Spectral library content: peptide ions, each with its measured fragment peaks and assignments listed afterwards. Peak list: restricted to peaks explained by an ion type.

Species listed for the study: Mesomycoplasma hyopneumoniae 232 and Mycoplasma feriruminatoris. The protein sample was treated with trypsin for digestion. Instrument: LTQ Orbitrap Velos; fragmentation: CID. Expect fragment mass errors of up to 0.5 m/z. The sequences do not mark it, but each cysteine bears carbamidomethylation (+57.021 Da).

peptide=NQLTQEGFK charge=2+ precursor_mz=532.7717
mz:901.5 ab:3 annotation:b8-17
mz:823.4 ab:21 annotation:y7 M+1
mz:822.5 ab:100 annotation:y7
mz:804.4 ab:9 annotation:y7-18
mz:710.4 ab:17 annotation:y6 M+1
mz:709.4 ab:85 annotation:y6
mz:697.4 ab:3 annotation:b6-17
mz:691.4 ab:3 annotation:y6-18
mz:609.4 ab:4 annotation:y5 M+1
mz:608.3 ab:19 annotation:y5
mz:591.3 ab:4 annotation:y5-17
mz:481.3 ab:4 annotation:y4 M+1
mz:480.4 ab:19 annotation:y4
mz:466.9 ab:15 annotation:y8-18^2+
mz:462.3 ab:3 annotation:y4-18
mz:457.3 ab:9 annotation:b4
mz:440.2 ab:7 annotation:b4-17
mz:439.3 ab:3 annotation:b4-18
mz:356.2 ab:23 annotation:b3
mz:351.2 ab:11 annotation:y3
mz:339.2 ab:4 annotation:b3-17
mz:294.2 ab:6 annotation:y2
mz:243.0 ab:32 annotation:b2
mz:226.1 ab:20 annotation:b2-17
mz:225.1 ab:3 annotation:b2-18
Confidence: very high, 99%

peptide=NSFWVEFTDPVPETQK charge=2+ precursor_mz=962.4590
mz:1778.8 ab:4 annotation:b15 M+1
mz:1777.8 ab:4 annotation:b15
mz:1576.8 ab:4 annotation:y13 M+1
mz:1575.9 ab:7 annotation:y13
mz:1549.8 ab:5 annotation:b13 M+1
mz:1548.8 ab:8 annotation:b13
mz:1390.8 ab:10 annotation:y12 M+1
mz:1389.8 ab:18 annotation:y12
mz:1323.7 ab:36 annotation:b11 M+1
mz:1322.7 ab:44 annotation:b11
mz:1304.7 ab:11 annotation:b11-18
mz:1291.7 ab:19 annotation:y11 M+1
mz:1290.7 ab:44 annotation:y11
mz:1273.8 ab:3 annotation:y11-18 M+1
mz:1272.7 ab:7 annotation:y11-18
mz:1162.7 ab:13 annotation:y10 M+1
mz:1161.6 ab:37 annotation:y10
mz:1143.6 ab:5 annotation:y10-18
mz:1127.7 ab:7 annotation:b9 M+1
mz:1126.6 ab:17 annotation:b9
mz:1108.5 ab:8 annotation:b9-18
mz:1015.7 ab:12 annotation:y9 M+1
mz:1014.6 ab:36 annotation:y9
mz:1012.5 ab:4 annotation:b8 M+1
mz:1011.5 ab:10 annotation:b8
mz:995.5 ab:4 annotation:b8-17 M+1
mz:994.5 ab:10 annotation:b8-17
mz:993.6 ab:6 annotation:b8-18
mz:914.5 ab:16 annotation:y8 M+1
mz:913.5 ab:44 annotation:y8
mz:911.4 ab:4 annotation:b7 M+1
mz:910.5 ab:12 annotation:b7
mz:895.5 ab:4 annotation:y8-18
mz:893.5 ab:7 annotation:b7-17
mz:892.5 ab:3 annotation:b7-18
mz:799.5 ab:16 annotation:y7 M+1
mz:798.5 ab:57 annotation:y7
mz:763.3 ab:8 annotation:b6
mz:746.4 ab:7 annotation:b6-17
mz:745.4 ab:4 annotation:b6-18
mz:701.6 ab:4 annotation:y6
mz:634.3 ab:10 annotation:b5
mz:616.4 ab:6 annotation:b5-18
mz:603.3 ab:15 annotation:y5 M+1
mz:602.3 ab:100 annotation:y5
mz:584.4 ab:5 annotation:y5-18
mz:535.2 ab:7 annotation:b4
mz:518.3 ab:4 annotation:b4-17
mz:376.3 ab:9 annotation:y3
mz:349.1 ab:7 annotation:b3
Confidence: very high, 99%

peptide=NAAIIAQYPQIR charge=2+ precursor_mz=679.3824
mz:1184.7 ab:7 annotation:b11 M+1
mz:1183.6 ab:9 annotation:b11
mz:1101.6 ab:11 annotation:y9
mz:989.5 ab:44 annotation:y8 M+1
mz:988.5 ab:57 annotation:y8
mz:876.4 ab:37 annotation:y7 M+1
mz:875.4 ab:61 annotation:y7
mz:846.4 ab:26 annotation:b8 M+1
mz:845.4 ab:44 annotation:b8
mz:805.4 ab:26 annotation:y6 M+1
mz:804.4 ab:57 annotation:y6
mz:622.5 ab:9 annotation:y11^2+
mz:554.3 ab:13 annotation:b6
mz:551.4 ab:5 annotation:y9^2+
mz:538.2 ab:5 annotation:b6-17 M+1
mz:537.3 ab:19 annotation:b6-17
mz:514.3 ab:27 annotation:y4 M+1
mz:513.2 ab:100 annotation:y4
mz:484.2 ab:7 annotation:b5 M+1
mz:483.3 ab:16 annotation:b5
mz:466.2 ab:6 annotation:b5-17
mz:438.2 ab:4 annotation:y7^2+
mz:371.2 ab:10 annotation:b4 M+1
mz:370.1 ab:29 annotation:b4
mz:353.2 ab:4 annotation:b4-17
mz:257.0 ab:25 annotation:b3
mz:240.0 ab:4 annotation:b3-17
Confidence: very high, 99%

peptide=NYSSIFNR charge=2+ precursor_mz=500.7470
mz:724.4 ab:15 annotation:y6 M+1
mz:723.4 ab:100 annotation:y6
mz:705.4 ab:7 annotation:y6-18
mz:637.3 ab:10 annotation:y5 M+1
mz:636.4 ab:47 annotation:y5
mz:565.3 ab:3 annotation:b5
mz:549.3 ab:10 annotation:y4
mz:547.3 ab:6 annotation:b5-18
mz:452.3 ab:3 annotation:b4
mz:437.3 ab:3 annotation:y3 M+1
mz:436.3 ab:29 annotation:y3
mz:365.2 ab:6 annotation:b3
mz:347.1 ab:9 annotation:b3-18
mz:289.1 ab:5 annotation:y2
mz:278.1 ab:26 annotation:b2
mz:261.1 ab:6 annotation:b2-17
mz:250.0 ab:39 annotation:a2
Confidence: very high, 99%

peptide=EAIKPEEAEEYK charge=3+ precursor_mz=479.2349
mz:780.4 ab:4 annotation:b7-18 M+1
mz:779.4 ab:13 annotation:b7-18
mz:768.4 ab:3 annotation:y6
mz:650.4 ab:9 annotation:b6-18
mz:640.3 ab:4 annotation:y5 M+1
mz:639.3 ab:17 annotation:y5
mz:618.4 ab:16 annotation:y10^2+
mz:569.3 ab:4 annotation:y4 M+1
mz:568.3 ab:20 annotation:y4
mz:561.9 ab:100 annotation:y9^2+
mz:552.9 ab:19 annotation:y9-18^2+
mz:497.8 ab:38 annotation:y8^2+
mz:440.3 ab:3 annotation:y3 M+1
mz:439.4 ab:11 annotation:y3
mz:424.3 ab:7 annotation:b4-18
mz:412.9 ab:13 annotation:y10^3+
mz:320.2 ab:8 annotation:y5^2+
mz:310.2 ab:5 annotation:y2
mz:296.1 ab:12 annotation:b3-18
Confidence: very high, 99%

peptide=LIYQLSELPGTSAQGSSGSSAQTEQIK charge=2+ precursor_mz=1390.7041
mz:1935.1 ab:10 annotation:y20 M+1
mz:1934.0 ab:12 annotation:y20
mz:1821.9 ab:88 annotation:y19 M+1
mz:1820.9 ab:100 annotation:y19
mz:1803.9 ab:9 annotation:y19-18 M+1
mz:1802.8 ab:11 annotation:y19-18
mz:1724.7 ab:3 annotation:y18 M+1
mz:1723.8 ab:4 annotation:y18
mz:1667.9 ab:3 annotation:y17 M+1
mz:1666.8 ab:3 annotation:y17
mz:1566.8 ab:5 annotation:y16 M+1
mz:1565.8 ab:13 annotation:y16
mz:1547.9 ab:3 annotation:y16-18
mz:1501.8 ab:3 annotation:b14
mz:1483.9 ab:2 annotation:b14-18
mz:1479.7 ab:4 annotation:y15 M+1
mz:1478.8 ab:6 annotation:y15
mz:1280.7 ab:7 annotation:y13 M+1
mz:1279.6 ab:15 annotation:y13
mz:1277.8 ab:3 annotation:y25^2+
mz:1223.7 ab:2 annotation:y12 M+1
mz:1222.6 ab:4 annotation:y12
mz:1197.5 ab:3 annotation:b11-18
mz:1196.4 ab:2 annotation:y24^2+
mz:1136.8 ab:3 annotation:y11 M+1
mz:1135.7 ab:7 annotation:y11
mz:1049.5 ab:2 annotation:y10 M+1
mz:1048.7 ab:5 annotation:y10
mz:991.6 ab:2 annotation:y9
mz:967.8 ab:3 annotation:y20^2+
mz:961.6 ab:6 annotation:b8 M+1
mz:960.5 ab:16 annotation:b8
mz:943.6 ab:6 annotation:b8-17
mz:942.5 ab:6 annotation:b8-18
mz:910.9 ab:4 annotation:y19^2+
mz:904.6 ab:3 annotation:y8
mz:848.4 ab:2 annotation:b7 M+1
mz:847.4 ab:10 annotation:b7
mz:829.4 ab:9 annotation:b7-18
mz:819.5 ab:2 annotation:a7
mz:631.4 ab:2 annotation:b5
mz:618.5 ab:3 annotation:y5
Confidence: very high, 99%